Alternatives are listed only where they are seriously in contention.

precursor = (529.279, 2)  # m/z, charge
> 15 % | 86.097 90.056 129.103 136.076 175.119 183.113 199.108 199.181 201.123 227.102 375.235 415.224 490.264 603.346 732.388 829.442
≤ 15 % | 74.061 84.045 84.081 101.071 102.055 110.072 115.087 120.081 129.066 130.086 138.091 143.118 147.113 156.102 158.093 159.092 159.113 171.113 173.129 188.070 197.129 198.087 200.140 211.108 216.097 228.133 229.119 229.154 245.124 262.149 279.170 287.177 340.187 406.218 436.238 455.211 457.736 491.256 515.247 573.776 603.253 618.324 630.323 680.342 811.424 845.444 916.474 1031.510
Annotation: 175.12 (y1), 262.15 (y2), 375.24 (y3), 490.26 (y4), 603.35 (y5), 732.39 (y6), 829.44 (y7), 415.22 (y7++), 229.12 (b2), 455.21 (b4), 158.09 (y1-NH3), 245.12 (y2-NH3), 811.42 (y7-H2O), 406.22 (y7-H2O++), 211.11 (b2-H2O), 102.06 (a1), 201.12 (a2), 197.13 (internal VP), 199.11 (internal PE-CO), 227.10 (internal PE), 340.19 (internal PEL), 84.05 (immonium E-H2O), 86.10 (immonium L/I)
Hits:
  EVPELDLSR (confidence 50%)
  EVPEIDLSR (confidence 50%)
I/L variants: identical fragment masses.
Measured neutral mass: 1056.543 Da

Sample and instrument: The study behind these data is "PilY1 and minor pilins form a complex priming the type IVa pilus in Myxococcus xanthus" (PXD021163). The sample was prepared from Myxococcus xanthus DK 1622. Conditions of this sample: strain: DK1622 derivative. Protease: trypsin. The experiment used Q Exactive as its mass spectrometer.